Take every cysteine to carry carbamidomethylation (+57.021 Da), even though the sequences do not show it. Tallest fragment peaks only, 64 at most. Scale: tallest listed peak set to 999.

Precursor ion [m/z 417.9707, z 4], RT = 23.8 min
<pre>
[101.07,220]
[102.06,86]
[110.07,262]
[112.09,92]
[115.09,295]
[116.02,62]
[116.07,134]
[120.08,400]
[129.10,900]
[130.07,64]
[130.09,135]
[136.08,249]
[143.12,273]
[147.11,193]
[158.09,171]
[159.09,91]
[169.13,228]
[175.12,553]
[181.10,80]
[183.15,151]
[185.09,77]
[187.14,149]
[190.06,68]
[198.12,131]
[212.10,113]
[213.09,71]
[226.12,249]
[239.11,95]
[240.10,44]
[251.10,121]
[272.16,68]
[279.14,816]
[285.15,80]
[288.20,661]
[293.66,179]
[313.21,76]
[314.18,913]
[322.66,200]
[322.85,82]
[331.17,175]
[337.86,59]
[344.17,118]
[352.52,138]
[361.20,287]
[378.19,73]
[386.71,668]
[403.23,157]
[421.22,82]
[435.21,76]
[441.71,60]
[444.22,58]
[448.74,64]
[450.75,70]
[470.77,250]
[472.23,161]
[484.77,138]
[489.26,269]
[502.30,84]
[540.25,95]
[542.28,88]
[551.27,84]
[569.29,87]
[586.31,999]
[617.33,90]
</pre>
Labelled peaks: 175.12 y1, 361.20 y2, 489.26 y3, 586.31 y4, 293.66 y4^2, 313.21 b2, 279.14 b4^2, 322.66 b5^2, 386.71 b6^2, 484.77 b8^2, 542.28 b9^2, 158.09 y1-NH3, 344.17 y2-NH3, 472.23 y3-NH3, 569.29 y4-NH3, 285.15 y4-NH3^2, 540.25 b4-NH3, 378.19 b6-NH3^2, 101.07 Imm-Q, 102.06 Imm-E, 112.09 Imm-R-NH3, 159.09 Imm-W
Peptide candidates:
  RREDSKPVDPQWR (99%)
Mods: none | Formula: C71H113N25O22 | Precursor mass error: +2.7 ppm | Explained intensity: 42% | Bond coverage: 9 of 12 | Source protein: Serpin family D member 1 (SERPIND1, F7BM31) | Residues: 30-42 | Residues whose order the peaks leave open: E3-D4, P7-V8

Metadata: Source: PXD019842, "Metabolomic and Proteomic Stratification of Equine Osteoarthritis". Organism: Equus caballus. Experimental condition: material: synovial fluid; extract: native (no depletion). The peptides result from digestion with trypsin. Tandem mass spectra were obtained on Q Exactive.